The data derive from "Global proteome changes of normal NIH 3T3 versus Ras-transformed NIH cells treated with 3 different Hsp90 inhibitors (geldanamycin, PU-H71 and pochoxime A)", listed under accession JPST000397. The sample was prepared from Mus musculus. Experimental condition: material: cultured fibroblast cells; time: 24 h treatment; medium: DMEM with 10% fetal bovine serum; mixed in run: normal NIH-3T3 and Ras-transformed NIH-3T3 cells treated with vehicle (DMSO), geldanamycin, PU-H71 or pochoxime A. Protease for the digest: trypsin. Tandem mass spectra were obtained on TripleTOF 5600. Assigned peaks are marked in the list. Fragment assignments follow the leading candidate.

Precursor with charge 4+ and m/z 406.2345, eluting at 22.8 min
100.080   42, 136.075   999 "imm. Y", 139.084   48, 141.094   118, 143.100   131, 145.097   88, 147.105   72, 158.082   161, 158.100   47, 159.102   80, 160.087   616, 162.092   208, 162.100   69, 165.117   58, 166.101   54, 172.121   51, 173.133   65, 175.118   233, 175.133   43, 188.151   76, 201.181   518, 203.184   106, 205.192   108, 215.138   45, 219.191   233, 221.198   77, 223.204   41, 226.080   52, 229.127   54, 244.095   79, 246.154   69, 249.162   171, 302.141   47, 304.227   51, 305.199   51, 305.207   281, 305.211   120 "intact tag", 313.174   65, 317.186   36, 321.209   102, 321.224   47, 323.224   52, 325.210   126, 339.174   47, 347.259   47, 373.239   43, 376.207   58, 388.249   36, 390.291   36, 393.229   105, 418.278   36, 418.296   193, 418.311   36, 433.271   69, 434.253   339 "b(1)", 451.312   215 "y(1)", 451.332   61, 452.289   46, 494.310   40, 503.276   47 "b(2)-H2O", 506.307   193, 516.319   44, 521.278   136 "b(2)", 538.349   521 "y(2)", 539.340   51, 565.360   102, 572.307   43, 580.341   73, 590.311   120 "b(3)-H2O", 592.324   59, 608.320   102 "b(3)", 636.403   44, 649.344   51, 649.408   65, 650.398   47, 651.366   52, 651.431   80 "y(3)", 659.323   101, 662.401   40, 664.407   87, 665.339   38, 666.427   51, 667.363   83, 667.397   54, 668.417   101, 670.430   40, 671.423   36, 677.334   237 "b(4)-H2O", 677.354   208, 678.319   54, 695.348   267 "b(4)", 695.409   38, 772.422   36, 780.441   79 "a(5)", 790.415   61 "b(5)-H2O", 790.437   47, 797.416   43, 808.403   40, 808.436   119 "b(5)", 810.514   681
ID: [iTRAQ8plex]-ESSSIYISK[iTRAQ8plex]
P(correct): 0.99
Modified residues: an iTRAQ 8-plex tag on the N-terminus and an iTRAQ 8-plex tag on K9 | Elemental formula: C58[13C]14H120N16[15N]2O23 | Theoretical neutral mass: 1620.9184 Da | Mass error: -5.9 ppm | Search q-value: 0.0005 | Observed mass: 1620.909 Da | Residues whose order the peaks leave open: none